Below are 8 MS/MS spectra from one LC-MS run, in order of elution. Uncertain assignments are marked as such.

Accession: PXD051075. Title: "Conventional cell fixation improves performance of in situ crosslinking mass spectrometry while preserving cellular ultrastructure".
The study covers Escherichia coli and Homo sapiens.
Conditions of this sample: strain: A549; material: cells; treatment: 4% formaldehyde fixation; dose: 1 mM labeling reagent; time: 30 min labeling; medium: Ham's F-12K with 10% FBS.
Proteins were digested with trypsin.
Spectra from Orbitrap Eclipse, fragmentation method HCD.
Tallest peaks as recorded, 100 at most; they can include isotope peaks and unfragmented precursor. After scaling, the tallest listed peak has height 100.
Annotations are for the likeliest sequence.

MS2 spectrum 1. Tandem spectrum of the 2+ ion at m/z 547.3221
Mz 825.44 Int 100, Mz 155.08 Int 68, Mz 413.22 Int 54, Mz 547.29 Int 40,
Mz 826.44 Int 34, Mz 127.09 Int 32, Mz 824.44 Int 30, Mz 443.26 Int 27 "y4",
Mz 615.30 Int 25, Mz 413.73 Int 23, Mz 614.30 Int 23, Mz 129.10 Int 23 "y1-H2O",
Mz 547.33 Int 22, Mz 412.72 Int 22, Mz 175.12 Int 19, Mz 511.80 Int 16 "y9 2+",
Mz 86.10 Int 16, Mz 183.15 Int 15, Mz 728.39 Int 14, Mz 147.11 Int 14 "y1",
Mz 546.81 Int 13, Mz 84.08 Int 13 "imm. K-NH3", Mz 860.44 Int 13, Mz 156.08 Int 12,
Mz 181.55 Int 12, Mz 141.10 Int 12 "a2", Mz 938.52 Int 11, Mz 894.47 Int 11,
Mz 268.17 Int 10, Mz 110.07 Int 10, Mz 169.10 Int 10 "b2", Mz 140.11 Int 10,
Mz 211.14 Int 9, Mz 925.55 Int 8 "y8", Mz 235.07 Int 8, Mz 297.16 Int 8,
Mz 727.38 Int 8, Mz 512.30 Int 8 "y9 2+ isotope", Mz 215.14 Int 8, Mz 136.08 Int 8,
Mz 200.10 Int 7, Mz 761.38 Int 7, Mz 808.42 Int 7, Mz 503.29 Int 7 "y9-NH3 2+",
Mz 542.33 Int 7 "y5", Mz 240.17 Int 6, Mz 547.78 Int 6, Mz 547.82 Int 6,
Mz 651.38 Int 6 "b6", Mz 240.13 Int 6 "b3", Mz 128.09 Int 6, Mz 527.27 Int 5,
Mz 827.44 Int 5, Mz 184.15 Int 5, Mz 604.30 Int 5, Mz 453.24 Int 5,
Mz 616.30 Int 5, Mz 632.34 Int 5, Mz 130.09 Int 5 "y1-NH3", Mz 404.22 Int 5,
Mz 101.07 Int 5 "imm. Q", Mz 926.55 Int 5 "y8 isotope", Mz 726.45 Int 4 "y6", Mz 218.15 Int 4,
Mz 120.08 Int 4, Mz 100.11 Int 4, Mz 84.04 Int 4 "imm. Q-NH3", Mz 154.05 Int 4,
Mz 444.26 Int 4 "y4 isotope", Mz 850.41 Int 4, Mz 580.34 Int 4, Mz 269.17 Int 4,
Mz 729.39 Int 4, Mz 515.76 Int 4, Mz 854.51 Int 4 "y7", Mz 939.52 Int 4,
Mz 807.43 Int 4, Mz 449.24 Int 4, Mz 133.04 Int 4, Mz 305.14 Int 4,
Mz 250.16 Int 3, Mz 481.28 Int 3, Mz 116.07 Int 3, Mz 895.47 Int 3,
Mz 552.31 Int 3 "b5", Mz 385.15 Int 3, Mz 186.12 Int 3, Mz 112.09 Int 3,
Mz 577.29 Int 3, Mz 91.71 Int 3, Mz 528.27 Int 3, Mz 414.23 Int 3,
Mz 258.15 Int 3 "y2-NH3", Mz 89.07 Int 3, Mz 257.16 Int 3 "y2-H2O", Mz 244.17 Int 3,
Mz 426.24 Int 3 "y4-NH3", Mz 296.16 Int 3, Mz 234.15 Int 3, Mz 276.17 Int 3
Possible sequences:
1) APAQK(+56.03)VPAQK (90%)
Chemical formula: C49H84N14O14
Calculated monoisotopic mass: 1092.6291 Da
Bonds covered: 7 of 9
Precursor neutral mass: 1092.630 Da
Order not fixed by the main ion series: P7-Q9

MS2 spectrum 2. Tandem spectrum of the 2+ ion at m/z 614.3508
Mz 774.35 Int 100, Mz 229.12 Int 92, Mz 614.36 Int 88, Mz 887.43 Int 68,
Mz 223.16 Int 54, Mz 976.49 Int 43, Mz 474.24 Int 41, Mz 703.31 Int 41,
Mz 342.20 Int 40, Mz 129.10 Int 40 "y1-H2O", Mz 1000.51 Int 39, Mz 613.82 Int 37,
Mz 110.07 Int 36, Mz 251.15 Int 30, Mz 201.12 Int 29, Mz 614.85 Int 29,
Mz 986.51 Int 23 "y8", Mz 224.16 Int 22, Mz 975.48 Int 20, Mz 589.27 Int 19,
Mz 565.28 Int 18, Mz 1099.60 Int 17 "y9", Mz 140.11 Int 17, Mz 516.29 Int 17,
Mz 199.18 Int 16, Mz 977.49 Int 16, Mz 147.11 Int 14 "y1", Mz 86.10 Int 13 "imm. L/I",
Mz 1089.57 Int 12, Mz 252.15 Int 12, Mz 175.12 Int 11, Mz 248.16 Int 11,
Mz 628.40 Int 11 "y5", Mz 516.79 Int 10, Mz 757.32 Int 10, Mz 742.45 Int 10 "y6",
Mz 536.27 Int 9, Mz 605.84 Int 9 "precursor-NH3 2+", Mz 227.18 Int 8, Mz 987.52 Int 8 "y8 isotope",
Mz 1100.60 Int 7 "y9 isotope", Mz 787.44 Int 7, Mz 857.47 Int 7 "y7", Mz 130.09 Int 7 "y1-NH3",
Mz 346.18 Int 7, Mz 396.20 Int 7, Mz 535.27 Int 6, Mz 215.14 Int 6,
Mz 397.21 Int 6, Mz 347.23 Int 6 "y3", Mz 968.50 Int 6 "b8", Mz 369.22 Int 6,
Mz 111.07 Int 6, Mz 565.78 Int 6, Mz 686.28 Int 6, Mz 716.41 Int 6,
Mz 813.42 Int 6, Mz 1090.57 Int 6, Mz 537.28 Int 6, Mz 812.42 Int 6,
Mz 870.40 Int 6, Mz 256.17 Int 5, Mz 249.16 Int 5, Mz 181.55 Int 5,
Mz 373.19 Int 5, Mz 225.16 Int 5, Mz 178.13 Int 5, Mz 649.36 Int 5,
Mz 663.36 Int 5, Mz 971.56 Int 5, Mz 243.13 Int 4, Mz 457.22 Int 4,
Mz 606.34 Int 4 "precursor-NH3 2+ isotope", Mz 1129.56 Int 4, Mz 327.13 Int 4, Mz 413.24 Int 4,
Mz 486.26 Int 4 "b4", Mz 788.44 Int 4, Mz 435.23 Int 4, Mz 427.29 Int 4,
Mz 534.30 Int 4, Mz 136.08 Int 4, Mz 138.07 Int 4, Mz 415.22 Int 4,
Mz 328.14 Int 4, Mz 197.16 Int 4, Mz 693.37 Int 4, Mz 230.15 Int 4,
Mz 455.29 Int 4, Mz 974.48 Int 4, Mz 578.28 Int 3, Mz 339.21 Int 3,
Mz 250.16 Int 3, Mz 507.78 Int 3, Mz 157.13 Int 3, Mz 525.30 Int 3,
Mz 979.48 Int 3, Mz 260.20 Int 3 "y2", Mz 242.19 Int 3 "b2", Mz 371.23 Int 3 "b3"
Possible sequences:
1) KLEDNPK(+56.03)SLK (40%)
Precursor neutral mass: 1226.687 Da

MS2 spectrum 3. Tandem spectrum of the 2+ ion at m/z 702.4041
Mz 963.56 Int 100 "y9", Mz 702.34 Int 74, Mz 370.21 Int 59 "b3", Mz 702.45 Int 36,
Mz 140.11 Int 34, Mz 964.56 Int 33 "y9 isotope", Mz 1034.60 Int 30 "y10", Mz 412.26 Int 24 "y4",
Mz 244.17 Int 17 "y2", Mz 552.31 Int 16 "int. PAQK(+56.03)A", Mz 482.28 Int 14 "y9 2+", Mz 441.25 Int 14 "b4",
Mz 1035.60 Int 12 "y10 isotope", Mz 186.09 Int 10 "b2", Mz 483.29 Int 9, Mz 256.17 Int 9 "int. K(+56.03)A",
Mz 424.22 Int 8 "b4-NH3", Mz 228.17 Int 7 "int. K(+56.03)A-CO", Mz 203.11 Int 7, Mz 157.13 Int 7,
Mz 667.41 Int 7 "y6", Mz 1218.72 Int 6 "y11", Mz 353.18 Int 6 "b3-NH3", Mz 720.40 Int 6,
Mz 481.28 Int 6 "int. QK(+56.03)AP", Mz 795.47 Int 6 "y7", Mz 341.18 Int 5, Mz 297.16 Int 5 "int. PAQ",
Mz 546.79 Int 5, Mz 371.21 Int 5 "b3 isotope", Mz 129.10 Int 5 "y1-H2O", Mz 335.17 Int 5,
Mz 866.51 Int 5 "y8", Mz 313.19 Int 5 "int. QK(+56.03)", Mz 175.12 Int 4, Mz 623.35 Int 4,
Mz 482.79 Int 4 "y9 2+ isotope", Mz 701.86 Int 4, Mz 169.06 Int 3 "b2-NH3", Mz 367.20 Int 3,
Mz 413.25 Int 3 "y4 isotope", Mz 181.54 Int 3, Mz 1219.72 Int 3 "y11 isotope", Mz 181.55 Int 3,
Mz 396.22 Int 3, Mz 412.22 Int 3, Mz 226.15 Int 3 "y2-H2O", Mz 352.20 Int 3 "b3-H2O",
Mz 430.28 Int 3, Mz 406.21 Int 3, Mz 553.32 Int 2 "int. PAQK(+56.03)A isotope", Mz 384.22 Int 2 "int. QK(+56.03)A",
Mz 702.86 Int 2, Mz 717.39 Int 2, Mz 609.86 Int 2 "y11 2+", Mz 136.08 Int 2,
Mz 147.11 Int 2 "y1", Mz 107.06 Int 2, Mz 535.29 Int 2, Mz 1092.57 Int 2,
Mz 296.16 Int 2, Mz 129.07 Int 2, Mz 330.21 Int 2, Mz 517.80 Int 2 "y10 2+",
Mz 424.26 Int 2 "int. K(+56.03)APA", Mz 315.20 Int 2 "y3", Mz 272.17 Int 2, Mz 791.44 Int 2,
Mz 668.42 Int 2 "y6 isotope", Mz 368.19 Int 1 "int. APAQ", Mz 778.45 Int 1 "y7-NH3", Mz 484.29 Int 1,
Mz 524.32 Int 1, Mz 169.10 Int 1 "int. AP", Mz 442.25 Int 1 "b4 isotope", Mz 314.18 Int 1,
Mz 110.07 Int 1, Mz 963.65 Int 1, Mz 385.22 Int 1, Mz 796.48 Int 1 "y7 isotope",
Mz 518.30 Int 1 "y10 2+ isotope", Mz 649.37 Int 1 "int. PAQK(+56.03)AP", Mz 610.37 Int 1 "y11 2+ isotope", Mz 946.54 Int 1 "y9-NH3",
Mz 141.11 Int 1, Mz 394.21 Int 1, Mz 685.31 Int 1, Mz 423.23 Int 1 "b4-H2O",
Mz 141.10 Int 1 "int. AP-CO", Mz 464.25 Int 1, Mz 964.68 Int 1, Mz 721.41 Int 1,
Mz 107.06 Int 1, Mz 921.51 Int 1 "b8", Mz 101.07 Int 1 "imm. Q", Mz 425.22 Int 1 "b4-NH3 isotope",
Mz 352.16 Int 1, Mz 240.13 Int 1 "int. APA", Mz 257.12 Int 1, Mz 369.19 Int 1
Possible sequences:
1) GQK(+56.03)APAQK(+56.03)APAPK (90%)
Chemical formula: C63H106N18O18
Calculated monoisotopic mass: 1402.7932 Da
Bonds covered: 11 of 12
Precursor neutral mass: 1402.794 Da
Order not fixed by the main ion series: G1-Q2

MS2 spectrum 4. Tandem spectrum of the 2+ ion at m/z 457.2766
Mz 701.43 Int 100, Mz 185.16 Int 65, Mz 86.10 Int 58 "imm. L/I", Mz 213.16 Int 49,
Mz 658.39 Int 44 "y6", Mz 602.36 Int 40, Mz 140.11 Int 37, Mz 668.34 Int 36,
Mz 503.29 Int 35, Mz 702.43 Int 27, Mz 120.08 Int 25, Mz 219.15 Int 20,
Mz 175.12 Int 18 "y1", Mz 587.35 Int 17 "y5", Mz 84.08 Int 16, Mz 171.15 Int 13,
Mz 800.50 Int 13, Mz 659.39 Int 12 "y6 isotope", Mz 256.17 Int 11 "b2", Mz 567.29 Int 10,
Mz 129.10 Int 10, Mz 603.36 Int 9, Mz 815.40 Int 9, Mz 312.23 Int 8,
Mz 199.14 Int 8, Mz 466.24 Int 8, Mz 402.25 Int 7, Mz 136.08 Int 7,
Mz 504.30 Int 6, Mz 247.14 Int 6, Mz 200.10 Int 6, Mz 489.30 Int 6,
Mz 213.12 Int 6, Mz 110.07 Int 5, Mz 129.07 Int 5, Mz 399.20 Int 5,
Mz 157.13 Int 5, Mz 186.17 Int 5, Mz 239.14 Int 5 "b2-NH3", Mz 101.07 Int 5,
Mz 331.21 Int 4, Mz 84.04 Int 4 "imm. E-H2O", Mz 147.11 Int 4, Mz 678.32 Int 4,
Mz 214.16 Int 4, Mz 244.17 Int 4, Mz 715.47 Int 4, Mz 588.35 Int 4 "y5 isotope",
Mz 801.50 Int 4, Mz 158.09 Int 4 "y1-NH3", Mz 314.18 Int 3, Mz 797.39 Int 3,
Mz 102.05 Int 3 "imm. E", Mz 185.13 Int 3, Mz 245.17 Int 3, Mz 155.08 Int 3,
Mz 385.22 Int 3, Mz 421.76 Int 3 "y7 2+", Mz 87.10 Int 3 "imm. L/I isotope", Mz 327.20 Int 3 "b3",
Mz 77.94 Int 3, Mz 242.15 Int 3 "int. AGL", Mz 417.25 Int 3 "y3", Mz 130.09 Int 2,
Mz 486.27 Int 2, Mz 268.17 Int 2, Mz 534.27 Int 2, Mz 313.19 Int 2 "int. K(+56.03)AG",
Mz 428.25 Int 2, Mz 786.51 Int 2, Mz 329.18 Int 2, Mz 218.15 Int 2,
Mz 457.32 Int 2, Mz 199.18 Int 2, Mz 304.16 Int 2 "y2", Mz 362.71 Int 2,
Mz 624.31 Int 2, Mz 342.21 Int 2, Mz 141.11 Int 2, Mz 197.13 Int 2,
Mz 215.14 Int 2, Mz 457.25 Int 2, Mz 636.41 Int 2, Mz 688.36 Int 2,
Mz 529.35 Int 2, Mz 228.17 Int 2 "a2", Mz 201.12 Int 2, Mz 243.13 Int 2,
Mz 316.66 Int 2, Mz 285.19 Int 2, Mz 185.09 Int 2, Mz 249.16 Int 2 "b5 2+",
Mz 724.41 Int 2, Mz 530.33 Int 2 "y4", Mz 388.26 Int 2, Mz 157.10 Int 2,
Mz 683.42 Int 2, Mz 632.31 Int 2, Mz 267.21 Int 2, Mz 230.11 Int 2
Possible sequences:
1) AK(+56.03)AGLLER (90%)
Chemical formula: C40H72N12O12
Calculated monoisotopic mass: 912.5393 Da
Bonds covered: 7 of 7
Precursor neutral mass: 912.539 Da
Order not fixed by the main ion series: none

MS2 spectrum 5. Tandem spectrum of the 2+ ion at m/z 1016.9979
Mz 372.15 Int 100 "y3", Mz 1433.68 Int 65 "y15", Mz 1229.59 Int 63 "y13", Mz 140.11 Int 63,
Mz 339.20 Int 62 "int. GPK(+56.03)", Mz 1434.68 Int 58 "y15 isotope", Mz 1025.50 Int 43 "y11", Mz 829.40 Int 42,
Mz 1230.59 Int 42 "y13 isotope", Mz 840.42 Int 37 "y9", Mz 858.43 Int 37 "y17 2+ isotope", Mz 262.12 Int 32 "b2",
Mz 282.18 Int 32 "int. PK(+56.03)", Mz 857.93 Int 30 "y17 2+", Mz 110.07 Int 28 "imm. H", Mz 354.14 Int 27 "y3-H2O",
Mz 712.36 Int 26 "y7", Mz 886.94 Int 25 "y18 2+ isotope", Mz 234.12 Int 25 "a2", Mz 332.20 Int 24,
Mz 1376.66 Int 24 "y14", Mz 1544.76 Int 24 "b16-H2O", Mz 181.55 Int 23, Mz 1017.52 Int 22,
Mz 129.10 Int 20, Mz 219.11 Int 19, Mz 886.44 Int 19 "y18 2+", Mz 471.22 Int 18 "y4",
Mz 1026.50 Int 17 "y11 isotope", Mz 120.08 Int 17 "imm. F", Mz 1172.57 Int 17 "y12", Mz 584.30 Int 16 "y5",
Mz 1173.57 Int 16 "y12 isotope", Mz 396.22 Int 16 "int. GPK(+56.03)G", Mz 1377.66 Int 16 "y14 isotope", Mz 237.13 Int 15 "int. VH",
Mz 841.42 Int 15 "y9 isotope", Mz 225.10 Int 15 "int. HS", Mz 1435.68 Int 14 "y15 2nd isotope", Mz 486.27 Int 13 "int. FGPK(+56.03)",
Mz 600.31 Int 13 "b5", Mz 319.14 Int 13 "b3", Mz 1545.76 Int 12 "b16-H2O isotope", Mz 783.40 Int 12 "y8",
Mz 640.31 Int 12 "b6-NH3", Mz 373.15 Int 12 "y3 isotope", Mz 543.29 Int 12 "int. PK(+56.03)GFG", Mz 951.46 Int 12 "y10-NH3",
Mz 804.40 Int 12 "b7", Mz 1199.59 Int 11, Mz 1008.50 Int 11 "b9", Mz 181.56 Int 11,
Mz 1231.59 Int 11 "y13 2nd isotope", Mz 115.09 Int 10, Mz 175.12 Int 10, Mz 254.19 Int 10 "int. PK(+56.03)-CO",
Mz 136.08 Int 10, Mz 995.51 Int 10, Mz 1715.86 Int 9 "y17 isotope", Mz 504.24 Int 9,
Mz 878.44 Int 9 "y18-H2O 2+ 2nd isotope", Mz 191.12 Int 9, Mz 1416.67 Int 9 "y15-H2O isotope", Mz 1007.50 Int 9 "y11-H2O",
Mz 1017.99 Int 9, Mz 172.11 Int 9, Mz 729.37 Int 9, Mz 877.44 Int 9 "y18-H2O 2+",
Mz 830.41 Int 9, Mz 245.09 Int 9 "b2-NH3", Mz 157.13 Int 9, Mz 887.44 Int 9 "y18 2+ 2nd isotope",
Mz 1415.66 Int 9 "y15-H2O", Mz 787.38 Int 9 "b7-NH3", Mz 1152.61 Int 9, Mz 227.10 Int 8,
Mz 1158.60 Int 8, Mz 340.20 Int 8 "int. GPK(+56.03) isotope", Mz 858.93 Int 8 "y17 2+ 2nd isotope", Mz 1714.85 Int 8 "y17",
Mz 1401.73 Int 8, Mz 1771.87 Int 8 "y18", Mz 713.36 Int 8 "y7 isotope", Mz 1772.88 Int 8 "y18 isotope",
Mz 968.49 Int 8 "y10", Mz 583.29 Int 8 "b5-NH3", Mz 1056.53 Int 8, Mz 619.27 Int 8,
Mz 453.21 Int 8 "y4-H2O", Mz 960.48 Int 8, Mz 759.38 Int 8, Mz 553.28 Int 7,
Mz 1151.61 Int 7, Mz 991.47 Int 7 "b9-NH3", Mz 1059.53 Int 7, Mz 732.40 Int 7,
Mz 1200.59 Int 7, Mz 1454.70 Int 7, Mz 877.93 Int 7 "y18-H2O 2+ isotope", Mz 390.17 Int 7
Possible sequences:
1) NFGPK(+56.03)GFGFGQGAGALVHSE (90%)
Chemical formula: C93H133N25O27
Calculated monoisotopic mass: 2031.9803 Da
Bonds covered: 14 of 19
Precursor neutral mass: 2031.981 Da
Order not fixed by the main ion series: N1-F2, P4-K5, G14-A15, H18-E20

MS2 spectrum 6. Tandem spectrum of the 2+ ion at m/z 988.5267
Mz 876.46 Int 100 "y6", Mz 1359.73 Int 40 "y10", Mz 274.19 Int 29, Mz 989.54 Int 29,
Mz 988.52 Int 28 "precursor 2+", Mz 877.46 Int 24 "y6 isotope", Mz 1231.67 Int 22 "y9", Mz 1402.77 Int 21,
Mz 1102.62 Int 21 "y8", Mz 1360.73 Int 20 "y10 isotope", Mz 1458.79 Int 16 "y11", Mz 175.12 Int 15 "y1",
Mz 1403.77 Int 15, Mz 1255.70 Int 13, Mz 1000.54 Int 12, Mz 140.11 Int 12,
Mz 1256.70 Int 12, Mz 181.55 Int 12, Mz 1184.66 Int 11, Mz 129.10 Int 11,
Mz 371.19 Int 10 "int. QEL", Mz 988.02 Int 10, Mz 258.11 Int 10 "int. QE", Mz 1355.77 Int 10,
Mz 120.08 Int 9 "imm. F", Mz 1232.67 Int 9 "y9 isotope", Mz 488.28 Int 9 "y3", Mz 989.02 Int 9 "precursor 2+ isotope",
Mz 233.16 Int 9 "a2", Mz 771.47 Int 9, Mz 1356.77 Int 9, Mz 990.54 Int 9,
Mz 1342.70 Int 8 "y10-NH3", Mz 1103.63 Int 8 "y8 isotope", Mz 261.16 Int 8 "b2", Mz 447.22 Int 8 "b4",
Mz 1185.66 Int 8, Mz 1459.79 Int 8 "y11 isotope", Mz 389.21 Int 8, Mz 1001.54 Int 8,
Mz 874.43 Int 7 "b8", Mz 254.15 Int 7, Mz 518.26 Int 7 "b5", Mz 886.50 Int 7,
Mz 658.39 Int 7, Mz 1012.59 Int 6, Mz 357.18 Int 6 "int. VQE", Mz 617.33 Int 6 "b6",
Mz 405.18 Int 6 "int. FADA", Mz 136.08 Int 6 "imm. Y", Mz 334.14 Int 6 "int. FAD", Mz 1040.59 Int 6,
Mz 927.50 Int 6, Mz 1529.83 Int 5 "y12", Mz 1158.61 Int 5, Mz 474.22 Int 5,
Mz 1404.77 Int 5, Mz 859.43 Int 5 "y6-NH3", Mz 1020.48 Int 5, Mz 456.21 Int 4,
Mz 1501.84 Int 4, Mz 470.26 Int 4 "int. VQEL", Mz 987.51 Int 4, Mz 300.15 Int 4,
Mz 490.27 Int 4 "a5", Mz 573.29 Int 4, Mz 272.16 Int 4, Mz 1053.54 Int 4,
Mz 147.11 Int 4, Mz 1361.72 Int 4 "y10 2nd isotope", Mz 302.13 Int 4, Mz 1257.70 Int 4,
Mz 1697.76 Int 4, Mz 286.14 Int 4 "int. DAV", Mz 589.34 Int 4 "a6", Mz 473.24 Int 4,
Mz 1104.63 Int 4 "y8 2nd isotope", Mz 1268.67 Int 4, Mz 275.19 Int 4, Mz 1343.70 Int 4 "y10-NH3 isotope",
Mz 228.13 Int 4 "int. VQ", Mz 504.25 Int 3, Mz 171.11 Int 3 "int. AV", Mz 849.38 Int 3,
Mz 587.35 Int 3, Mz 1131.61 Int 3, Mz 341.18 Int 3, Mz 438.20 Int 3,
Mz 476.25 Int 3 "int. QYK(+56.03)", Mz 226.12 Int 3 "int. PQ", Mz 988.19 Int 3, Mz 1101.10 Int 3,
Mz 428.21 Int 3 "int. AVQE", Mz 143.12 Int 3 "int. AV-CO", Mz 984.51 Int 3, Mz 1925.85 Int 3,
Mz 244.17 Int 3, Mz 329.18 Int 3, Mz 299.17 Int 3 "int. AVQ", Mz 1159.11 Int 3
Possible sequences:
1) LFADAVQELLPQYK(+56.03)ER (90%)
Chemical formula: C91H142N22O27
Calculated monoisotopic mass: 1975.0415 Da
Bonds covered: 9 of 15
Precursor neutral mass: 1975.039 Da
Order not fixed by the main ion series: L1-F2, A3-D4, P11-Y13, K14-E15

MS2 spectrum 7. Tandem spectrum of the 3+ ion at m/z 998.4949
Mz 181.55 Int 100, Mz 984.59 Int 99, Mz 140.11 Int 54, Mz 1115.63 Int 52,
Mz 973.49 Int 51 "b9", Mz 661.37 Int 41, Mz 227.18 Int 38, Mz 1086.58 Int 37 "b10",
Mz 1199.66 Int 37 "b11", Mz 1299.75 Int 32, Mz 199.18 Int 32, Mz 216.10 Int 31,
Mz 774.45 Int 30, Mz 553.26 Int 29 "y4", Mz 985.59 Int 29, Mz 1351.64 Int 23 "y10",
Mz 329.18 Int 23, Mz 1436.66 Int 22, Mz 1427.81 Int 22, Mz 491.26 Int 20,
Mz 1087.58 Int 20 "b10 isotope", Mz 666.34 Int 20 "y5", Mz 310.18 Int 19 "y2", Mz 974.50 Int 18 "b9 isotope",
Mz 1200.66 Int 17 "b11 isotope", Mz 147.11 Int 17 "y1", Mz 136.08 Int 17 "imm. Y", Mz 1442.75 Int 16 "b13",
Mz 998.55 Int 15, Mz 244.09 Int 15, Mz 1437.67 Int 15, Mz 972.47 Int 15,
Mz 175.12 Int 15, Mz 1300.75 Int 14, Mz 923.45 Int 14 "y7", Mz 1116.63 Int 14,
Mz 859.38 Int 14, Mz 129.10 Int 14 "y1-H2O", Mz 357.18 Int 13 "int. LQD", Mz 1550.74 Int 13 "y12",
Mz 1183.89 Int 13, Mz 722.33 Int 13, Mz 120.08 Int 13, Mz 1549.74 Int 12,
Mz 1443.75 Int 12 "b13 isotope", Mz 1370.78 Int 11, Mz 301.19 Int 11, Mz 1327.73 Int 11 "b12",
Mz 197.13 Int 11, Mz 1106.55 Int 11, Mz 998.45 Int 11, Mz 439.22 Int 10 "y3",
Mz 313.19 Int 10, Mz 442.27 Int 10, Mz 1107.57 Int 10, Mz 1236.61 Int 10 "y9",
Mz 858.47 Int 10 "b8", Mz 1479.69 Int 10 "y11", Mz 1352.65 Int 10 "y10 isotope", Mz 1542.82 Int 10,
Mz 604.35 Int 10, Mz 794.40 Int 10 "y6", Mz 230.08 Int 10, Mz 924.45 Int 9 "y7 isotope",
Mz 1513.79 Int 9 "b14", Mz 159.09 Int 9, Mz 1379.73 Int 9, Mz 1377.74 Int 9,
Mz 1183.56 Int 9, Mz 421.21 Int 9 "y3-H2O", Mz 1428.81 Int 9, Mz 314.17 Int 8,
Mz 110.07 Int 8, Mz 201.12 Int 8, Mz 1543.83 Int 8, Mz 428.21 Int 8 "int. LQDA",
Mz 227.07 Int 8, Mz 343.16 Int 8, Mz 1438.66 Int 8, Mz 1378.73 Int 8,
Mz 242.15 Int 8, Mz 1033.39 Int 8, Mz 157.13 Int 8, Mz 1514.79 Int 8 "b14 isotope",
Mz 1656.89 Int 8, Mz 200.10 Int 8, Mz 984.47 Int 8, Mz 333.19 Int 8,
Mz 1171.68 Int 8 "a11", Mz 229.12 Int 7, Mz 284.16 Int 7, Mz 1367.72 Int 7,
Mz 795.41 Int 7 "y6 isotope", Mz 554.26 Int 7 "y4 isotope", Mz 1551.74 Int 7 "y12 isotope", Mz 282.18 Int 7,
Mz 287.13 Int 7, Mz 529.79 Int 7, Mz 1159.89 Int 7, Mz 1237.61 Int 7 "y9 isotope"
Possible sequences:
1) SATVTRLEDLLQDAQDEK(+56.03)EQLNEYK picked at isotope +1 (90%)
Chemical formula: C127H206N34O49
Calculated monoisotopic mass: 2991.4673 Da
Bonds covered: 16 of 24
Precursor neutral mass: 2992.463 Da (M+1 peak)
Order not fixed by the main ion series: S1-E8, E17-K18

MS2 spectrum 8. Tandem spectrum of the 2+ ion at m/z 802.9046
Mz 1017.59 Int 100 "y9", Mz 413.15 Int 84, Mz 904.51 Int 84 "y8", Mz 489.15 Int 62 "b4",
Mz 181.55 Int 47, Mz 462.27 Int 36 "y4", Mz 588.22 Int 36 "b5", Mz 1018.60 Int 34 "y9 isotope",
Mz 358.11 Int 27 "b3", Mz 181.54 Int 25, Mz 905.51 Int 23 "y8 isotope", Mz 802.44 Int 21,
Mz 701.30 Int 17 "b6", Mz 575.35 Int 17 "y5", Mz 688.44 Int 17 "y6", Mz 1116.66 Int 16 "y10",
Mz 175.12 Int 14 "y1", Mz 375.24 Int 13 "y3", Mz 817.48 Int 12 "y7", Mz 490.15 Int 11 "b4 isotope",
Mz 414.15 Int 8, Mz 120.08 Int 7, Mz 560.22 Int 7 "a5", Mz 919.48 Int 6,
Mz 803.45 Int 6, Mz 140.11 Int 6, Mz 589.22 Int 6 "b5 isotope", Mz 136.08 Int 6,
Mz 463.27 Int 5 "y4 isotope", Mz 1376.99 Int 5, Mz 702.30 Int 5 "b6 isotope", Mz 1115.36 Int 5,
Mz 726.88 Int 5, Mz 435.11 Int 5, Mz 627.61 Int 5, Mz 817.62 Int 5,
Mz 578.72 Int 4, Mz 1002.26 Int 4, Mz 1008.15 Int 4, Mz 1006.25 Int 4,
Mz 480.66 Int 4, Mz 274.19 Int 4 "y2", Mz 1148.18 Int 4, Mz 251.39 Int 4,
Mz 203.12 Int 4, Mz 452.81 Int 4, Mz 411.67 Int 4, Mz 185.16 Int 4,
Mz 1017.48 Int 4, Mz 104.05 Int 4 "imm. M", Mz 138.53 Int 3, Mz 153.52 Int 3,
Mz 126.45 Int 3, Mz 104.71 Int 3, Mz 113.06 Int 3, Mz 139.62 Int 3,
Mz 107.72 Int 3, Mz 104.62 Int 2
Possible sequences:
1) C(+39.99)VDMVISELISTVR (70%)
Precursor neutral mass: 1603.795 Da